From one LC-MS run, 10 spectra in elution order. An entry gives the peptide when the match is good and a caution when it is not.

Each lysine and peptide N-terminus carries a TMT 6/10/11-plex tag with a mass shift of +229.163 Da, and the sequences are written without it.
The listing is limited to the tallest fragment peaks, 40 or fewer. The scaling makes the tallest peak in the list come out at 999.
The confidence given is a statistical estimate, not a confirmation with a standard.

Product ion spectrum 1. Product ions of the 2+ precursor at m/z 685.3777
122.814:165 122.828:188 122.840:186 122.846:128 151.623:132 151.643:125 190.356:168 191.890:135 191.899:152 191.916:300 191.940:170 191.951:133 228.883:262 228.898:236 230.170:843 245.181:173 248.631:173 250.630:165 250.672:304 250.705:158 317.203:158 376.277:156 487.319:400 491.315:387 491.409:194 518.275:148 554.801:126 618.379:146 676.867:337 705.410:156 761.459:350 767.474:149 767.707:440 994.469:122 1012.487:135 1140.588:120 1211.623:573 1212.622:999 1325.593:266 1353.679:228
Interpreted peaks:
ion	m/z
cleaved tag	230.170
precursor-17(2+)	676.867
b(1)	317.203
y(1)	376.277
y(5)	705.410
b(3)	518.275
y(4)	618.379
Interpretation: SSNFSGGQK
Confidence: good
Calculated monoisotopic mass: 1368.7403 Da
Matched intensity: 20%

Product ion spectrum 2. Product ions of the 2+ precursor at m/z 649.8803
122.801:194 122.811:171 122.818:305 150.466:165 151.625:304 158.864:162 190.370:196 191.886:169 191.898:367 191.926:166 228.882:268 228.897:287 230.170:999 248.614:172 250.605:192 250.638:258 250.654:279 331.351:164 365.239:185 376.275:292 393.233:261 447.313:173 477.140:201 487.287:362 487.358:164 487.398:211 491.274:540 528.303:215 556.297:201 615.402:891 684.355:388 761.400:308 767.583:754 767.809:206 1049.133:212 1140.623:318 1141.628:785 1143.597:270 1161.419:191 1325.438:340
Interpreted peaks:
ion	m/z
cleaved tag	230.170
y(4)	615.402
b(3)	684.355
y(1)	376.275
b(1)	393.233
a(2)	528.303
b(2)	556.297
a(1)	365.239
y(2)	447.313
Interpretation: YYQPAAK
Confidence: tentative

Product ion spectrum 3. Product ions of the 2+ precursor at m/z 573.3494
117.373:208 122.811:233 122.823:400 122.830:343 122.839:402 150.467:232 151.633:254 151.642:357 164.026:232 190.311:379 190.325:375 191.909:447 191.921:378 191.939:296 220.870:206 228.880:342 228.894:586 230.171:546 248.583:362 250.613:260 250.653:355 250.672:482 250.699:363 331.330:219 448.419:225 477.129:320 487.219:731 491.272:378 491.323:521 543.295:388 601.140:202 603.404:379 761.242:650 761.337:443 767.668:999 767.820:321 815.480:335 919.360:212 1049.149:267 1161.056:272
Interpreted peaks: -
Interpretation: not identified

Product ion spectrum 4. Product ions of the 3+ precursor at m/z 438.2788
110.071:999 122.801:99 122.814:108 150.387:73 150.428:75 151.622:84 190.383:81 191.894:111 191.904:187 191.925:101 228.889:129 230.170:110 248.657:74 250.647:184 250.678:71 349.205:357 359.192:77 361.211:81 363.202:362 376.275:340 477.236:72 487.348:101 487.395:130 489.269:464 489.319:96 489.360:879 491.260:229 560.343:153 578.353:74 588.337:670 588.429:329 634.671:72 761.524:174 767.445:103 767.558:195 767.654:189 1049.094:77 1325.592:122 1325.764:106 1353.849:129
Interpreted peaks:
ion	m/z
Imm-H	110.071
y(2)	489.360
b(3)	588.337
b(2)	489.269
b(4)(2+)	363.202
y(1)	376.275
y(3)	588.429
a(3)	560.343
cleaved tag	230.170
b(1)	361.211
Interpretation: MQVHVLK
Confidence: good
Calculated monoisotopic mass: 1311.8103 Da
Matched intensity: 54%

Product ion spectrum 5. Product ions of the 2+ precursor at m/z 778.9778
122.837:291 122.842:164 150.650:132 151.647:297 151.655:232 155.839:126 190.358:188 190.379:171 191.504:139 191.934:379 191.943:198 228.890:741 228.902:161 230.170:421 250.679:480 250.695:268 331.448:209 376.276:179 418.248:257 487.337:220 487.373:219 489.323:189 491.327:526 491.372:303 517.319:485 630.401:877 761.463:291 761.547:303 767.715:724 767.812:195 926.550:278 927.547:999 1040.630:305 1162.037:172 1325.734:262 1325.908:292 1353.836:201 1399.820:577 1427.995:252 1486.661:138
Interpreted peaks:
ion	m/z
y(7)	927.547
b(4)	630.401
b(3)	517.319
cleaved tag	230.170
y(8)	1040.630
b(7)	926.550
b(2)	418.248
a(3)	489.323
y(1)	376.276
Interpretation: STVLPAQPSAK
Confidence: fair

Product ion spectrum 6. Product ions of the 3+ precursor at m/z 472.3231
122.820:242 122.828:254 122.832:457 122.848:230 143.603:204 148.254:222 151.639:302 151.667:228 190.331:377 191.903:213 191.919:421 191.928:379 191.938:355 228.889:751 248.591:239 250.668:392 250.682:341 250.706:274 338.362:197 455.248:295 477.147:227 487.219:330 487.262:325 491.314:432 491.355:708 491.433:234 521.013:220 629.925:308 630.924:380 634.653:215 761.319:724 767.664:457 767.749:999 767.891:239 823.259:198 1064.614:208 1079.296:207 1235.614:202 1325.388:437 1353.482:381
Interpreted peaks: -
Interpretation: no peptide assigned

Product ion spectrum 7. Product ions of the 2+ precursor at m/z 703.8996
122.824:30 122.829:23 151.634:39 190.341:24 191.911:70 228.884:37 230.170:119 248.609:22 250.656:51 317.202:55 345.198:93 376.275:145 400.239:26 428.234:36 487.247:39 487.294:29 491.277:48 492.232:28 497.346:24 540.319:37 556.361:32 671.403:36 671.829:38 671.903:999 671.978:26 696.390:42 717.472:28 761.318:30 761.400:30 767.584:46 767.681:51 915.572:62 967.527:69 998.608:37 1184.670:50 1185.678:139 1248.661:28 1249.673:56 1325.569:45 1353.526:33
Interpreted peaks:
ion	m/z
precursor-64(2+)	671.903
y(1)	376.275
cleaved tag	230.170
b(1)	345.198
b(7)-64	967.527
y(6)	915.572
a(1)	317.202
y(7)-64	998.608
b(2)-64	428.234
y(4)	717.472
b(2)	492.232
Interpretation: DM[Oxidation]PTILDK
Confidence: tentative

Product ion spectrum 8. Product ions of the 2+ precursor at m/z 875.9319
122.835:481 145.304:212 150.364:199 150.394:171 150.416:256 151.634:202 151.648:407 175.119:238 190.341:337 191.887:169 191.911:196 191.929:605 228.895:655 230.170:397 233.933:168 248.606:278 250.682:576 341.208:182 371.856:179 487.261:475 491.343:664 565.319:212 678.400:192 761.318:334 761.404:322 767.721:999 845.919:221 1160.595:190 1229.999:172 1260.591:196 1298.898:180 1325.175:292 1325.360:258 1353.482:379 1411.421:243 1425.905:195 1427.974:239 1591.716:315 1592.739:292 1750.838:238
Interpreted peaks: -
Interpretation: none found

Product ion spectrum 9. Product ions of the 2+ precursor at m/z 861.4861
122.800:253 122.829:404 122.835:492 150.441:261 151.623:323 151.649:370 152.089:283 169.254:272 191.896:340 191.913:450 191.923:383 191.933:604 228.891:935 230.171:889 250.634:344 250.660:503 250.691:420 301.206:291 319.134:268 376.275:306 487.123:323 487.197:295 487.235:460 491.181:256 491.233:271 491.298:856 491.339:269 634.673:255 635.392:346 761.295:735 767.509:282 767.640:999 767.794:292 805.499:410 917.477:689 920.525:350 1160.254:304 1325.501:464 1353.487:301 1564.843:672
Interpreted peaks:
ion	m/z
cleaved tag	230.171
b(7)	917.477
y(6)	805.499
y(7)	920.525
y(4)	635.392
y(1)	376.275
b(1)	301.206
Interpretation: AATSLEDAVTASK
Confidence: fair

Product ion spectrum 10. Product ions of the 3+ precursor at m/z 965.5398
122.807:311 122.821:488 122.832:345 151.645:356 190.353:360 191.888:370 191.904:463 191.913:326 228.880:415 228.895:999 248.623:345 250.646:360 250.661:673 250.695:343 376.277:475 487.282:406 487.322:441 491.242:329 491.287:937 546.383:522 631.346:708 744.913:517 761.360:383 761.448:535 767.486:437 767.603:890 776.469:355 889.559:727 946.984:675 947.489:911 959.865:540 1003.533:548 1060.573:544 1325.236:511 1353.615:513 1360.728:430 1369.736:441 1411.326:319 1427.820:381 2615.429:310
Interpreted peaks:
ion	m/z
b(13)(2+)+i	947.489
y(6)	889.559
b(7)(2+)	631.346
b(13)(2+)	946.984
b(14)(2+)	1003.533
precursor-17(3+)	959.865
y(3)	546.383
b(9)(2+)	744.913
y(1)	376.277
y(5)	776.469
Interpretation: DAPKFEDLNTSSEILETGIK
Confidence: good
Calculated monoisotopic mass: 2893.5893 Da
Matched intensity: 30%

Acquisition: Sample from Lacticaseibacillus rhamnosus. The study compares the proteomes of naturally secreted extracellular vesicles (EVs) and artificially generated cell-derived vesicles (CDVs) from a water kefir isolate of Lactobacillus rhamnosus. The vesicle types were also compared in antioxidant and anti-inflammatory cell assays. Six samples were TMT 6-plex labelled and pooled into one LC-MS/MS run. The sample: strain: BS-Pro-8 (KCTC 15876BP); material: bacterial vesicles (extracellular vesicles and cell-derived vesicles, pooled); method: TMT 6-plex, nano-LC C18, Orbitrap Exploris 480; tmt channels: extracellular vesicles and cell-derived vesicles. The protease used was trypsin. Precursor fragmentation: HCD.